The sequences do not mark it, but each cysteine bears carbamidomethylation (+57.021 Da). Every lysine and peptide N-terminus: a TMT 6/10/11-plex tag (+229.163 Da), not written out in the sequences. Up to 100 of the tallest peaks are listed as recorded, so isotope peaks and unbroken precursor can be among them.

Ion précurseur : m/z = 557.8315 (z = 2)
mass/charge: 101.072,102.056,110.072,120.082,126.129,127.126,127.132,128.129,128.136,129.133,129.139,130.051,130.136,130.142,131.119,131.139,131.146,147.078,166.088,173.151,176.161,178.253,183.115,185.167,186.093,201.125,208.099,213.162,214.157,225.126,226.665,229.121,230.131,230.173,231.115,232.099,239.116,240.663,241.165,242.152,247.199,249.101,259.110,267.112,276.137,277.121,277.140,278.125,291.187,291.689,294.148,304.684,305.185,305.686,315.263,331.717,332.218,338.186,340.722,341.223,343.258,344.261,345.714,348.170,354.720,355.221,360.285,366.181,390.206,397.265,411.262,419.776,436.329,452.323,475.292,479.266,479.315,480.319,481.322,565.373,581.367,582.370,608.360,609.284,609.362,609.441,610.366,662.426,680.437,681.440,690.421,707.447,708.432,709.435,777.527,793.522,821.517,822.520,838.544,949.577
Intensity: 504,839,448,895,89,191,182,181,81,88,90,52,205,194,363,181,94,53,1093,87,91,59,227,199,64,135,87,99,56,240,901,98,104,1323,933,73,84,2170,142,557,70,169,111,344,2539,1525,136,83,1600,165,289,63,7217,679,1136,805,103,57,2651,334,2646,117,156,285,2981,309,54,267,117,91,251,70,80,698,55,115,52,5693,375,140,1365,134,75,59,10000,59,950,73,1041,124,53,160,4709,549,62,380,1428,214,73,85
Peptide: IHEVLQF
Confidence in the match: high, 99%
Next best: none
Modified residues: only the fixed ones
Elemental formula: C50[13C]4H84N11[15N]O13
Precursor error: +8.9 ppm
Intensity explained: 71%
Bonds covered: 6 of 6
Protein match: Methylenetetrahydrofolate reductase (Dhaf_0077, B8FY41)
Location: 207-213
Taxon: Desulfitobacterium hafniense
Order not fixed by the main ion series: none
Labelled peaks: 166.09 y1 | 294.15 y2 | 343.26 b1 | 480.32 b2 | 609.36 b3 | 708.43 b4 | 354.72 b4(2+) | 821.52 b5 | 411.26 b5(2+) | 949.58 b6 | 475.29 b6(2+) | 276.14 y2-H2O | 277.12 y2-NH3 | 390.21 y3-NH3 | 690.42 b4-H2O | 345.71 b4-H2O(2+) | 315.26 a1 | 452.32 a2 | 581.37 a3 | 680.44 a4 | 793.52 a5 | 185.17 internal VL-CO | 201.13 internal EV-CO | 213.16 internal VL | 214.16 internal LQ-CO | 229.12 internal EV | 239.12 internal HE-CO | 242.15 internal LQ | 249.10 internal HE-H2O | 267.11 internal HE | 341.22 internal VLQ | 348.17 internal HEV-H2O | 366.18 internal HEV | 479.27 internal HEVL | 101.07 immonium Q | 102.06 immonium E | 110.07 immonium H | 120.08 immonium F | 230.17 whole tag | 126.13 reporter | 127.13 reporter | 127.13 reporter | 128.13 reporter | 128.14 reporter | 129.13 reporter | 129.14 reporter | 130.14 reporter | 130.14 reporter | 131.14 reporter | 131.15 reporter | 277.14 y2-H2O+i | 278.13 y2-NH3+i | 344.26 b1+i | 355.22 b4(2+)+i | 481.32 b2+i | 582.37 a3+i | 610.37 b3+i | 681.44 a4+i | 709.44 b4+i | 822.52 b5+i

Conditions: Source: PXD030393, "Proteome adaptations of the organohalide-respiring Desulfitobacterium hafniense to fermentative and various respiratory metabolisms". Species: Desulfitobacterium hafniense DCB-2. Conditions of this sample: strain: DCB-2; material: cells; extract: OFF-Gel peptide fraction; fraction: 04. The digest was prepared with trypsin. Acquisition: HCD on Orbitrap Fusion Lumos.